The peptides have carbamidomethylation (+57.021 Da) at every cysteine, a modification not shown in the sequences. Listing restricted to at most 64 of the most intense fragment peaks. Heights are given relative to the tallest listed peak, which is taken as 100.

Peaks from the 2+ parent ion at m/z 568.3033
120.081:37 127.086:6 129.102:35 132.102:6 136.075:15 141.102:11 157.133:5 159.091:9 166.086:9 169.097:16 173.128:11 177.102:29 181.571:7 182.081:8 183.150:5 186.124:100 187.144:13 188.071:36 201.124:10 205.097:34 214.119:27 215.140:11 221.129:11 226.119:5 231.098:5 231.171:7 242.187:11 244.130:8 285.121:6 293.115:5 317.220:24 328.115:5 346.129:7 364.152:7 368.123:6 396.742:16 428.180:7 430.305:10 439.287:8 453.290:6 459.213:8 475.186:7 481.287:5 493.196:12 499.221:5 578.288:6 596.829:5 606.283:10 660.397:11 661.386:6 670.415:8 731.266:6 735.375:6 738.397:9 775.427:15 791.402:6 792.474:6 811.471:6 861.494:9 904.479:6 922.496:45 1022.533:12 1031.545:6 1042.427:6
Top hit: NVFDTELKGL (0.99)
Calculated mass: 1134.5921 Da
Matched intensity: 39%
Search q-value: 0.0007
Taxon: Homo sapiens
Observed mass: 1134.592 Da
Cleavage: one end was not made by the enzyme
Fragment ions: a2 (186.124), y8 (922.496), imm F (120.081), b2 (214.119), y3 (317.220), y7 (775.427), FDTE internal (493.196), y6 (660.397), y4 (430.305), DTEL internal (459.213), DTE internal (346.129), FDT internal (364.152), y8-H2O (904.479), y1 (132.102), DTE-H2O internal (328.115)

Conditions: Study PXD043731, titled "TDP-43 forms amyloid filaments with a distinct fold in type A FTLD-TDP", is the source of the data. The sample was taken from Homo sapiens. Protein digestion was performed with chymotrypsin. Data were collected with HCD fragmentation on Orbitrap Eclipse.